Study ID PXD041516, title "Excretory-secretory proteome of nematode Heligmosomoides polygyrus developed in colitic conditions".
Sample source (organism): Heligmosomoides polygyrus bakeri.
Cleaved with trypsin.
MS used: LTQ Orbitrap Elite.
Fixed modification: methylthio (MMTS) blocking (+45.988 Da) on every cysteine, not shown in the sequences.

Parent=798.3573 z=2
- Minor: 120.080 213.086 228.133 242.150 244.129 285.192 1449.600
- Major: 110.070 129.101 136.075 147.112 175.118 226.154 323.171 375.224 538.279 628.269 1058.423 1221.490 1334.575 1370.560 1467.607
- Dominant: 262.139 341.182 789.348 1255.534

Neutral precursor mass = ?
Multiplying (m/z − 1.00728) by 2 gives a neutral mass of 1594.700 Da.

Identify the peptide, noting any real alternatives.
KPDPENDCIYLDK
ID confidence: 0.99

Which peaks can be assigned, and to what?
147.112 is y1 +K, 262.139 is y2 +D, 375.224 is y3 +L, 1255.534 is y10, 628.269 is y10(2+), 1370.560 is y11 +D, 1467.607 is y12 +P, 226.154 is b2 +KP, 341.182 is b3 +D, 1058.423 is b9, 1221.490 is b10 +Y, 1334.575 is b11 +L, 1449.600 is b12 +D, 129.101 is y1-H2O, 244.129 is y2-H2O, 323.171 is b3-H2O, 789.348 is p-H2O(2+), 213.086 is int PD, 136.075 is Imm-Y

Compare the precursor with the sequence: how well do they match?
m/z calculated: 798.3576. Resulting error: -0.4 ppm.

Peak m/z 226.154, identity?
Peak m/z 226.154 -> b2: the first 2 residues (KP), charge 1+.

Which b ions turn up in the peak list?
b2, b3, b9, b10, b11 and b12.

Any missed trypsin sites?
Zero missed sites.